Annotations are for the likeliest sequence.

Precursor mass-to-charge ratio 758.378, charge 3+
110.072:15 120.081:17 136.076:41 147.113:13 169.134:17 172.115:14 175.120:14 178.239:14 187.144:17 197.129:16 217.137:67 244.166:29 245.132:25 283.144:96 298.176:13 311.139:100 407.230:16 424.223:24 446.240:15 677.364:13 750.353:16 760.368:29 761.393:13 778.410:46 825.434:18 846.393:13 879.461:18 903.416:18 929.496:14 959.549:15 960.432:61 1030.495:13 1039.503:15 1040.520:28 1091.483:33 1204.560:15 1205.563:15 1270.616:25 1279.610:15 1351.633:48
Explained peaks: 175.12 (y1 +R) | 778.41 (y6) | 879.46 (y7 +T) | 1039.50 (y8 +C[+57.0215]) | 1351.63 (y11 +PNT) | 761.39 (y6-NH3) | 197.13 (b2-H2O) | 298.18 (b3-H2O) | 187.14 (a2) | 110.07 (imm(H)) | 136.08 (imm(Y))
Proposed peptides:
* ITTMLGPHAPNTC[+57.0215]TPEYLTR 90%
Chemical formula: C98H157N27O31S2; Bond coverage: 5 of 19; Measured neutral mass: 2272.112 Da; Residues whose order the peaks leave open: I1-A9, P10-T12, P15-T19
Probably co-isolated: YFLMGGSPTDNNAK (2+), giving 147.11 (y1) | 311.14 (b2) | 424.22 (b3) | 446.24 (y4) | 846.39 (y8) | 903.42 (y9) | 1091.48 (y11) | 1204.56 (y12)

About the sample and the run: The biological source of the sample is Moorella thermoacetica ATCC 39073. Sample conditions: strain: ATCC 39073. Proteins were cut into peptides with trypsin. Peptides were fragmented with HCD and the spectra were recorded on Orbitrap Fusion Lumos.